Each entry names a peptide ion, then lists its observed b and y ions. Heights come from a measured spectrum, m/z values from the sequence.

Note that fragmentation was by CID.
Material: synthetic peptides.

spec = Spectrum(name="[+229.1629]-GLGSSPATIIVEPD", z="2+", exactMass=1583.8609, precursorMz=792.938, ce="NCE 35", peakList=[(231.098, 18, "y2"), (287.192, 2, "b1"), (360.140, 8, "y3"), (400.276, 1, "b2"), (457.297, 6, "b3"), (459.209, 10, "y4"), (544.329, 3, "b4"), (572.293, 14, "y5"), (631.361, 10, "b5"), (685.377, 14, "y6"), (728.414, 18, "b6"), (786.424, 2, "y7"), (799.451, 3, "b7"), (857.461, 3, "y8"), (900.499, 8, "b8"), (954.514, 3, "y9"), (1013.583, 35, "b9"), (1041.546, 2, "y10"), (1126.667, 25, "b10"), (1128.578, 3, "y11"), (1185.600, 1, "y12"), (1225.735, 31, "b11"), (1298.684, 2, "y13"), (1354.778, 100, "b12")])

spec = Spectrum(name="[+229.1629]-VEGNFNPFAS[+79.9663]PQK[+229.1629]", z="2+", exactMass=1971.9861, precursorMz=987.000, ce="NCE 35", peakList=[(329.239, 2, "b1"), (376.276, 100, "y1"), (458.281, 7, "b2"), (504.334, 5, "y2"), (515.303, 3, "b3"), (599.297, 2, "y8²⁺"), (601.387, 50, "y3"), (629.346, 5, "b4"), (758.363, 29, "y11²⁺"), (776.414, 10, "b5"), (822.885, 2, "y12²⁺"), (839.423, 5, "y5"), (890.457, 36, "b6"), (1083.544, 9, "y7"), (1134.578, 7, "b8"), (1205.615, 9, "b9"), (1372.614, 2, "b10"), (1515.719, 2, "y11"), (1597.725, 3, "b12")])

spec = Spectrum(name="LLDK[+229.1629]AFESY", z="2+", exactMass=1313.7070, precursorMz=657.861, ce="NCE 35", peakList=[(227.175, 1, "b2"), (269.113, 11, "y2"), (342.202, 2, "b3"), (398.156, 4, "y3"), (459.287, 4, "b6²⁺"), (487.263, 1, "y6²⁺"), (523.808, 20, "b7²⁺"), (544.777, 8, "y7²⁺"), (545.224, 9, "y4"), (567.324, 100, "b8²⁺"), (601.319, 3, "y8²⁺"), (616.261, 3, "y5"), (699.460, 10, "b4"), (770.497, 19, "b5"), (917.566, 29, "b6"), (973.519, 3, "y6"), (1046.608, 23, "b7"), (1088.546, 7, "y7")])

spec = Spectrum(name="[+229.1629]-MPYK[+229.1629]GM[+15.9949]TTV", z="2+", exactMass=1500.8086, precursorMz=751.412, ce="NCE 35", peakList=[(361.211, 73, "b1"), (458.263, 2, "b2"), (489.796, 29, "b4²⁺"), (518.307, 7, "b5²⁺"), (571.310, 23, "y8²⁺"), (591.824, 16, "b6²⁺"), (621.327, 8, "b3"), (642.348, 33, "b7²⁺"), (692.872, 52, "b8²⁺"), (881.496, 6, "y6"), (978.585, 4, "b4"), (1035.606, 2, "b5"), (1044.560, 2, "y7"), (1141.612, 100, "y8"), (1283.689, 6, "b7")])

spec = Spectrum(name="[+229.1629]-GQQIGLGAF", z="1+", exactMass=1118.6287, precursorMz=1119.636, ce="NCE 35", peakList=[(415.250, 14, "b2"), (543.309, 58, "b3"), (656.393, 59, "b4"), (713.414, 63, "b5"), (826.498, 84, "b6"), (883.520, 70, "b7"), (954.557, 100, "b8")])

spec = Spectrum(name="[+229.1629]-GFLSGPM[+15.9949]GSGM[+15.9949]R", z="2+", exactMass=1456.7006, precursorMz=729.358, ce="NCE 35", peakList=[(287.192, 29, "b1"), (379.176, 9, "y3"), (384.162, 2, "y7²⁺"), (434.260, 51, "b2"), (466.208, 7, "y4"), (512.731, 2, "y10²⁺"), (523.229, 20, "y5"), (547.344, 98, "b3"), (586.265, 4, "y11²⁺"), (634.376, 100, "b4"), (691.398, 39, "b5"), (767.317, 19, "y7"), (788.450, 4, "b6"), (824.339, 38, "y8"), (911.371, 70, "y9"), (935.486, 32, "b7"), (992.507, 4, "b8"), (1024.455, 40, "y10"), (1079.539, 24, "b9"), (1136.561, 14, "b10"), (1171.523, 17, "y11"), (1283.596, 27, "b11")])

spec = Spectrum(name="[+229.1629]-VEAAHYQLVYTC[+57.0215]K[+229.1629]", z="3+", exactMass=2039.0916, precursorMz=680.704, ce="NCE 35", peakList=[(369.211, 8, "b5²⁺"), (376.276, 12, "y1"), (450.742, 9, "b6²⁺"), (458.281, 3, "b2"), (506.789, 2, "y6²⁺"), (514.772, 48, "b7²⁺"), (529.318, 2, "b3"), (536.306, 19, "y2"), (570.818, 5, "y7²⁺"), (571.314, 100, "b8²⁺"), (600.355, 6, "b4"), (620.848, 86, "b9²⁺"), (637.354, 32, "y3"), (652.350, 7, "y8²⁺"), (702.380, 27, "b10²⁺"), (737.414, 8, "b5"), (752.904, 9, "b11²⁺"), (756.398, 1, "y10²⁺"), (800.417, 56, "y4"), (832.919, 4, "b12²⁺"), (899.486, 19, "y5"), (900.478, 10, "b6"), (1012.570, 9, "y6"), (1140.628, 2, "y7"), (1141.620, 2, "b8")])

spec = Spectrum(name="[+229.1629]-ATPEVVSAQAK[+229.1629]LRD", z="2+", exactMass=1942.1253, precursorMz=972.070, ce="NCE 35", peakList=[(301.207, 17, "b1"), (402.255, 31, "b2"), (403.230, 6, "y3"), (515.814, 3, "y7²⁺"), (608.864, 6, "y9²⁺"), (628.350, 31, "b4"), (658.398, 9, "y10²⁺"), (727.419, 31, "b5"), (760.488, 14, "y4"), (770.959, 6, "b11²⁺"), (771.446, 46, "y12²⁺"), (821.970, 17, "y13²⁺"), (826.487, 31, "b6"), (827.501, 17, "b12²⁺"), (831.525, 11, "y5"), (905.551, 100, "b13²⁺"), (913.519, 40, "b7"), (959.584, 6, "y6"), (984.556, 6, "b8"), (1030.621, 9, "y7"), (1112.615, 6, "b9"), (1117.653, 29, "y8"), (1183.652, 3, "b10"), (1216.721, 17, "y9"), (1315.790, 20, "y10"), (1540.910, 6, "b11"), (1541.885, 69, "y12"), (1642.932, 11, "y13")])

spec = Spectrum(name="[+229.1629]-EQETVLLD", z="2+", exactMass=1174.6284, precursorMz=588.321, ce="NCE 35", peakList=[(247.129, 25, "y2"), (360.213, 31, "y3"), (459.281, 6, "y4"), (487.271, 12, "b2"), (560.329, 44, "y5"), (717.362, 6, "b4"), (816.430, 62, "b5"), (817.430, 12, "y7"), (929.514, 100, "b6")])

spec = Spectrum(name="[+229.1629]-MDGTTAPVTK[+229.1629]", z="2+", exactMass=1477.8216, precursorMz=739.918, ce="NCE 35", peakList=[(361.211, 9, "b1"), (376.276, 19, "y1"), (473.792, 5, "y7²⁺"), (476.238, 69, "b2"), (477.323, 39, "y2"), (533.259, 8, "b3"), (576.392, 5, "y3"), (634.307, 18, "b4"), (673.445, 100, "y4"), (744.482, 5, "y5"), (806.392, 48, "b6"), (845.529, 20, "y6"), (903.444, 3, "b7"), (946.577, 5, "y7"), (1002.513, 16, "b8"), (1003.599, 62, "y8"), (1103.560, 8, "b9"), (1118.625, 16, "y9")])